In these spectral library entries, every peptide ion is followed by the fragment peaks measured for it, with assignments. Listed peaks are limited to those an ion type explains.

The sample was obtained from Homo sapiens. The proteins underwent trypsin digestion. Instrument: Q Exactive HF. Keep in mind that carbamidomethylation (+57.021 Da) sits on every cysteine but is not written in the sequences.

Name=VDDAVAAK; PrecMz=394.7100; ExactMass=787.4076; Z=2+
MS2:
(115.087 21) AA-CO internal
(129.102 100) y1-H2O
(130.086 23) y1-NH3
(143.081 10) AA internal
(143.118 19) AV-CO internal
(147.113 47) y1
(159.076 9) DA-CO internal
(171.112 12) AV internal
(187.071 12) DA internal
(187.108 59) a2
(200.139 10) y2-H2O
(215.100 27) b2
(218.150 49) y2
(231.061 11) DD internal
(242.149 10) AVA internal
(286.140 31) DAV internal
(289.187 90) y3
(302.098 63) DDA internal
(330.128 13) b3
(357.176 22) DAVA internal
(383.151 4) b4-H2O
(388.254 26) y4
(401.166 32) b4
(459.293 33) y5
(574.320 60) y6
(671.337 4) y7-H2O
(689.347 92) y7
Confidence: 99%

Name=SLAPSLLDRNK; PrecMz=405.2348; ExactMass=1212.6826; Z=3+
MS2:
(129.102 8) y1-H2O
(130.087 4) y1-NH3
(141.102 14) AP-CO internal
(157.096 5) PS-CO internal
(167.080 4) PS-H2O internal
(169.097 5) AP internal
(173.129 100) a2
(185.090 4) PS internal
(201.123 30) b2
(417.256 7) y3
(423.245 4) y7 2+
(471.772 28) y8 2+
(507.290 5) y9 2+
(532.287 4) y4
(645.366 18) y5
(758.446 13) y6
(828.452 4) y7-NH3
(845.486 30) y7
Confidence: 99%

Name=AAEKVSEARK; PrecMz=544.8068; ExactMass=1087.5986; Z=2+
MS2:
(115.087 13) a2
(129.102 100) y1-H2O
(130.087 7) y1-NH3
(143.081 32) b2
(147.112 8) y1
(240.134 31) EK-H2O internal
(258.144 9) EK internal
(374.248 30) y3
(409.247 12) y7 2+
(499.287 9) b5
(590.323 59) y5
(689.392 74) y6
(817.492 8) y7
Confidence: 99%

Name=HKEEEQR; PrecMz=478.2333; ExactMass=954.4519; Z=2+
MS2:
(110.072 100) imm H
(158.091 1) y1-NH3
(175.119 9) y1
(248.150 8) b2-H2O
(266.161 12) b2
(286.150 2) y2-NH3
(303.177 19) y2
(377.191 1) b3-H2O
(401.187 1) y6-NH3 2+
(409.702 8) y6 2+
(432.220 7) y3
(469.228 5) precursor-H2O 2+
(561.262 11) y4
(653.288 2) b5
(672.292 7) y5-H2O
(690.305 49) y5
(801.373 1) y6-NH3
(818.399 37) y6
Confidence: 99%